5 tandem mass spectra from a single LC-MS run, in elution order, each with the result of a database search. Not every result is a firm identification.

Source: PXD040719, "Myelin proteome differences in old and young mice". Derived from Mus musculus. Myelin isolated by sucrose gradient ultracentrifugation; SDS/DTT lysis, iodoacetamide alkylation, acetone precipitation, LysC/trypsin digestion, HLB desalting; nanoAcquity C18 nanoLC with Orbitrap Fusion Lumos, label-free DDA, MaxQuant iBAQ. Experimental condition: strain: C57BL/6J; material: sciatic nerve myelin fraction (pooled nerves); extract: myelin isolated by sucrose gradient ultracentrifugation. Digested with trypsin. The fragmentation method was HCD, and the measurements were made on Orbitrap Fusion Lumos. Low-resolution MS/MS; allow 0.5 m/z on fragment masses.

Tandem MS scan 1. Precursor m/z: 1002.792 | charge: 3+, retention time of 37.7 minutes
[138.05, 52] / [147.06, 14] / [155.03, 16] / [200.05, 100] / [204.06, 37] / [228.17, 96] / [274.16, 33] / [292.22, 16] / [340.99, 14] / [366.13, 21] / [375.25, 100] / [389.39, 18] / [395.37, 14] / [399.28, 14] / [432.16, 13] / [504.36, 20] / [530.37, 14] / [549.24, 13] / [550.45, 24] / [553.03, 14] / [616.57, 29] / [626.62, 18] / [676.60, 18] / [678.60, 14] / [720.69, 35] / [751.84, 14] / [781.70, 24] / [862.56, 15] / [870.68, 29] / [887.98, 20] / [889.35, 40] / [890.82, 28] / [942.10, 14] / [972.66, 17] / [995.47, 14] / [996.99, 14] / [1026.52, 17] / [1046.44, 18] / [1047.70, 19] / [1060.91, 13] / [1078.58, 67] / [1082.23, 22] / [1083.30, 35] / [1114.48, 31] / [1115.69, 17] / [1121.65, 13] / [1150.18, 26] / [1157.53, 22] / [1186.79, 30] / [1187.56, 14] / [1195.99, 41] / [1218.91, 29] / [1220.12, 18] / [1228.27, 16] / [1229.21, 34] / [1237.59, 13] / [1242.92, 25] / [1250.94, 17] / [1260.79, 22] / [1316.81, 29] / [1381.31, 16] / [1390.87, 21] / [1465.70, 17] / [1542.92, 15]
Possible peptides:
  NIFLQYASTEVDGEHYM(+15.99)TPEDFVQR via the M+1 peak (confidence 35%)
Neutral mass: 3005.354 Da (M+1 peak)
Assignments:
200.05 → a2
228.17 → b2
375.25 → b3
549.24 → y4
616.57 → b5
870.68 → y14(2+)
1078.58 → y18(2+)
1114.48 → y19(2+)
1121.65 → y9-NH3
1186.79 → y20-H2O(2+)
1195.99 → y20(2+)
1229.21 → b21(2+)

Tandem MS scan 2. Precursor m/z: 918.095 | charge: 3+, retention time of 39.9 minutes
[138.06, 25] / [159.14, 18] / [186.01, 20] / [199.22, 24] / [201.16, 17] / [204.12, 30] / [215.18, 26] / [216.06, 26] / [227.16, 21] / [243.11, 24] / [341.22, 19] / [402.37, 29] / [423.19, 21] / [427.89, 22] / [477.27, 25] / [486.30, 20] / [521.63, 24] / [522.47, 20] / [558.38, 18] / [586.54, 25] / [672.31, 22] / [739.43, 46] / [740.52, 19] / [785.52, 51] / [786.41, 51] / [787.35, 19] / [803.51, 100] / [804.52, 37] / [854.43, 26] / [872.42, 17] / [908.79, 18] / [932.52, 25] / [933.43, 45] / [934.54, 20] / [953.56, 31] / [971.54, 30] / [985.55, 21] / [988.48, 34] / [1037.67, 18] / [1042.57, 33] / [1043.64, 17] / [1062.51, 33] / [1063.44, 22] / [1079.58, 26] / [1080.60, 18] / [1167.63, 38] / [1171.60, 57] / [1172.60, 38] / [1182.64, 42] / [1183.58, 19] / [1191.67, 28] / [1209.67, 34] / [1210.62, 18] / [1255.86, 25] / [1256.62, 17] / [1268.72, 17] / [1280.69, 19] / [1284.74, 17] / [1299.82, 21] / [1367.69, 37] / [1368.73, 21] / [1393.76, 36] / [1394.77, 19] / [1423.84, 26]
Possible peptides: no reliable match
Neutral mass: 2751.263 Da

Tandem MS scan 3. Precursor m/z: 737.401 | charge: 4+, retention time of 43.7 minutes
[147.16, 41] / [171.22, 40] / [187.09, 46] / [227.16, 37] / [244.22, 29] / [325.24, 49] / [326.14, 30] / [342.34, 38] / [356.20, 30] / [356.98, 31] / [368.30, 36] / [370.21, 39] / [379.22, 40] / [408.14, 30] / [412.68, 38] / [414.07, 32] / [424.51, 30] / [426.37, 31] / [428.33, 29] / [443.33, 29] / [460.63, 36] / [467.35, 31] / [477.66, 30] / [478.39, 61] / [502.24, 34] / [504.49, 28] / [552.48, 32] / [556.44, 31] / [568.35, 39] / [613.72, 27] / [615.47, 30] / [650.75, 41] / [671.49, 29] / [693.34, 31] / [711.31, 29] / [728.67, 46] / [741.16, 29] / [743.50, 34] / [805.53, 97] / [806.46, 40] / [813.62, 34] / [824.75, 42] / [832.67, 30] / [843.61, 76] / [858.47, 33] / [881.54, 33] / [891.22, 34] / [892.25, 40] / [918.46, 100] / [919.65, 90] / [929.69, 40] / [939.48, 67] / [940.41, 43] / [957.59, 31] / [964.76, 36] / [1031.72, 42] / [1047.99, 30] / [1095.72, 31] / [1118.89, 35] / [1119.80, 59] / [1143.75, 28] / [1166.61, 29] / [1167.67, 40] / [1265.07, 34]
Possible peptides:
  AHVTLGCAADVQPVQTGLDLLDILQQVK via the M+1 peak (confidence 90%)
Neutral mass: 2945.575 Da (M+1 peak)
Assignments:
147.16 → y1
502.24 → y4
504.49 → b5-H2O
615.47 → y5
728.67 → y6
843.61 → y7
881.54 → b18(2+)
1166.61 → b12

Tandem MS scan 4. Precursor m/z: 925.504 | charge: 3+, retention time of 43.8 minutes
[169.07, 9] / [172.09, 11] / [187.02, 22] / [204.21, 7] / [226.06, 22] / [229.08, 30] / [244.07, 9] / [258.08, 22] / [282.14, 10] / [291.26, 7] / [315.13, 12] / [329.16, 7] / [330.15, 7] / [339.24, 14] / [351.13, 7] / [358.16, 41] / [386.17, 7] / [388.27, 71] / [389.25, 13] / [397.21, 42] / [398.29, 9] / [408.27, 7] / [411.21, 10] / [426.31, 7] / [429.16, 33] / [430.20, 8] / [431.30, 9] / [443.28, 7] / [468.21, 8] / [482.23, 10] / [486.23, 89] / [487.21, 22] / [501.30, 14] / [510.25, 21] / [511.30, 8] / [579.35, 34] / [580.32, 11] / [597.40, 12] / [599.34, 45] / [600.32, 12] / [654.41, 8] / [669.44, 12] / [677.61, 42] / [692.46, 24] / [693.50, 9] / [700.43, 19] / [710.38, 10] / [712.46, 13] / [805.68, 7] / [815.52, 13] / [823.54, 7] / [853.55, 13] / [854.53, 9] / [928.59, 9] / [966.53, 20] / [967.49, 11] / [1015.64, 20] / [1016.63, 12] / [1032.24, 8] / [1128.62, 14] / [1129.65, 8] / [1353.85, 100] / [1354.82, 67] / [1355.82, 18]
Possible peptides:
  (+43.01)-GAGEAGLLPALDLSIPQLSLDAQLPSGK (confidence 90%)
Neutral mass: 2773.490 Da
Assignments:
172.09 → b2
204.21 → y2
229.08 → b3
291.26 → y3
315.13 → y6(2+)
358.16 → b4
388.27 → y4
389.25 → y4+i
408.27 → y8(2+)
411.21 → b5-H2O
429.16 → b5
430.20 → b5+i
468.21 → b6-H2O
486.23 → b6
487.21 → b6+i
501.30 → y5
599.34 → b7
600.32 → b7+i
677.61 → y13(2+)
700.43 → y7
712.46 → b8
815.52 → y8
928.59 → y9
1015.64 → y10
1016.63 → y10+i
1032.24 → y20(2+)
1128.62 → y11
1129.65 → y11+i
1353.85 → y13
1354.82 → y13+i

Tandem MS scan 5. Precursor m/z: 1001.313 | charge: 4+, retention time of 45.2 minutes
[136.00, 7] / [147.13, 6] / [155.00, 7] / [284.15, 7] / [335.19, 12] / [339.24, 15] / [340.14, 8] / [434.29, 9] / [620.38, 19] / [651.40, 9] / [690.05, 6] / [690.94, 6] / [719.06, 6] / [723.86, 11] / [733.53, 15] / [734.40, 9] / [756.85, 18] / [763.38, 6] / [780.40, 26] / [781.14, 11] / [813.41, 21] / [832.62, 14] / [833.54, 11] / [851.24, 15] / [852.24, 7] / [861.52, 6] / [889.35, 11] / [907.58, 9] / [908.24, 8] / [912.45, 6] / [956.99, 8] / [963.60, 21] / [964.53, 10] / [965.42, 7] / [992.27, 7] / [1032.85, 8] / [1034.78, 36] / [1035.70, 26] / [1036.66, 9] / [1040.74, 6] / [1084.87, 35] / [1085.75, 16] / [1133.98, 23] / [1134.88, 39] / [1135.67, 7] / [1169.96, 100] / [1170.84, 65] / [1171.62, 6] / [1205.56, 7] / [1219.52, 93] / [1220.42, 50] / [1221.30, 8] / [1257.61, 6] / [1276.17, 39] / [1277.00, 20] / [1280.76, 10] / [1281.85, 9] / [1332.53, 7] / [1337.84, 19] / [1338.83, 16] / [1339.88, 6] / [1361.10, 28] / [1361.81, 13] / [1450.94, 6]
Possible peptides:
  LYDSLLALDGHIQSARALMVVAVLLGFVAMVLSVVGMK via the M+2 peak (confidence 55%)
  LYDSLLALDGHIQ(+0.98)SARALMVVAVLLGFVAMVLSVVGMK via the M+1 peak (confidence 35%)
The extra dalton could be deamidation or an isotope peak.
Neutral mass: 4001.223 Da (M+2 peak)
Assignments under the best match:
147.13 → y1
335.19 → y3
434.29 → y4
620.38 → y6
723.86 → b20(3+)
733.53 → y7
734.40 → y7+i
756.85 → b21(3+)
780.40 → b22(3+)
813.41 → b23(3+)
832.62 → y8
851.24 → b24(3+)
861.52 → a8
907.58 → b26(3+)
956.99 → b27(3+)
963.60 → y9
964.53 → y9+i
1034.78 → y10
1035.70 → y10+i
1084.87 → b20(2+)
1169.96 → b22(2+)
1219.52 → b23(2+)
1276.17 → b24(2+)
1280.76 → y12
1281.85 → y12+i
1332.53 → b25(2+)
1337.84 → y13
1338.83 → y13+i
1361.10 → b26(2+)
1450.94 → y14